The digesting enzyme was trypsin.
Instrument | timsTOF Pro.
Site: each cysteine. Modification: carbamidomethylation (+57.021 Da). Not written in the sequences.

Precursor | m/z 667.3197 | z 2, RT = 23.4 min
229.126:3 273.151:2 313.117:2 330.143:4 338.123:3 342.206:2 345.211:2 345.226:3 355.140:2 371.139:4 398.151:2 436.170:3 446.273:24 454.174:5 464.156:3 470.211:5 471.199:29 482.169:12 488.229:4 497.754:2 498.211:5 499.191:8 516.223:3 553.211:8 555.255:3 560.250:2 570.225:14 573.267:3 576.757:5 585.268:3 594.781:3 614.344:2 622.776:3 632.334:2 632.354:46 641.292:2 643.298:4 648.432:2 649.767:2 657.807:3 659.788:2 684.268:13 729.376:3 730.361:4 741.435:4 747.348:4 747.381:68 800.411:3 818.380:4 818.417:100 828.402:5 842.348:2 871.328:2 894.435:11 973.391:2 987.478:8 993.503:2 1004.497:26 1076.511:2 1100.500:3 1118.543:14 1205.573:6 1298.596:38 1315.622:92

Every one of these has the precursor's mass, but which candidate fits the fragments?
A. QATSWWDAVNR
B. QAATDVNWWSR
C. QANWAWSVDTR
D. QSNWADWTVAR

Best fit: D
Matched b and y ions per candidate: 1 for A, 1 for B, 1 for C and 10 for D.

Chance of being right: 0.99
Marked peaks: {"y7+": 818.417, "y6+": 747.381, "y5+": 632.354, "y8+": 1004.497, "y4+": 446.273, "y9+": 1118.543, "y8-NH3+": 987.478, "b4-NH3+": 499.191, "y10+": 1205.573, "b4-H2O+": 498.211, "a4+": 488.229, "b3+": 330.143, "y6-NH3+": 730.361, "y10-NH3++": 594.781, "b4+": 516.223, "y7-H2O+": 800.411, "y3+": 345.226, "y6-H2O+": 729.376, "b3-NH3+": 313.117, "y5-H2O+": 614.344}